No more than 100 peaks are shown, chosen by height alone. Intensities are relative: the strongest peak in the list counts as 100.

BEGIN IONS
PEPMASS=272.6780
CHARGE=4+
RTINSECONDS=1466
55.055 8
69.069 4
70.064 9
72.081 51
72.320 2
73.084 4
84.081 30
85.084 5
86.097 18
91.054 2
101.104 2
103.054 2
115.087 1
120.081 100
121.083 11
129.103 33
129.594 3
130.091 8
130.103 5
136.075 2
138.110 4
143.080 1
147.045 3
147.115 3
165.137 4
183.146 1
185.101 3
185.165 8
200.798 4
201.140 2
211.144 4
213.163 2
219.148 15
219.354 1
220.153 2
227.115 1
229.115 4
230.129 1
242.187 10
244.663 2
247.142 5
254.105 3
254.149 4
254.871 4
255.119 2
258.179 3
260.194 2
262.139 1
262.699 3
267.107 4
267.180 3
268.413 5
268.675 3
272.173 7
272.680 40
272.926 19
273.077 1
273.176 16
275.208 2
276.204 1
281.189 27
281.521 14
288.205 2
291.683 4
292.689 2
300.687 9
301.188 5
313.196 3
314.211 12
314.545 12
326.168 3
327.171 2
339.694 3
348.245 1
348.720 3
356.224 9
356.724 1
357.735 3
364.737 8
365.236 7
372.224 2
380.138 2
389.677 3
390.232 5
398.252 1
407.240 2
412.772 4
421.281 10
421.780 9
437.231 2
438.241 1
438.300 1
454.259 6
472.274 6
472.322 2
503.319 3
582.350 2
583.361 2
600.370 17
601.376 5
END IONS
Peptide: FVIKPIDKK (prob. 99%)
Modifications: none | Chemical formula: C53H90N12O12 | Monoisotopic mass: 1086.6801 Da | Mass error: +2.5 ppm | Bond coverage: 8 of 8 | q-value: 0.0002 | Observed mass: 1086.683 Da | Order not shown by the fragments: none
Matched peaks:
70.064 imm. P
72.081 imm. V
73.084 imm. V isotope
84.081 imm. K-NH3
85.084 imm. K-NH3 isotope
86.097 imm. L/I
120.081 imm. F
121.083 imm. F isotope
129.103 y1-H2O
129.594 y2-NH3 2+
138.110 y2 2+
147.115 y1
200.798 y5 3+
211.144 y7 4+
219.148 a2
220.153 a2 isotope
242.187 internal-IK
244.663 b4 2+
247.142 b2
258.179 y2-NH3
272.680 prec 4+
275.208 y2
281.189 y7 3+
281.521 y7 3+ isotope
291.683 y5-H2O 2+
300.687 y5 2+
301.188 y5 2+ isotope
314.211 y8 3+
314.545 y8 3+ isotope
326.168 internal-PID
356.224 y6-NH3 2+
356.724 y6-NH3 2+ isotope
364.737 y6 2+
365.236 y6 2+ isotope
372.224 y3-H2O
390.232 y3
407.240 b7 2+
412.772 y7-NH3 2+
421.281 y7 2+
421.780 y7 2+ isotope
503.319 y4
582.350 y5-H2O
600.370 y5
601.376 y5 isotope

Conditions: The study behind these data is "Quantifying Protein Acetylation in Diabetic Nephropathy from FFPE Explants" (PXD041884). Sample organism: Homo sapiens. Experimental condition: material: kidney explant tissue (formalin-fixed paraffin-embedded); clinical group: non-diabetic control. The proteins were cleaved with trypsin. Instrument: 6550 iFunnel Q-TOF LC/MS, CID.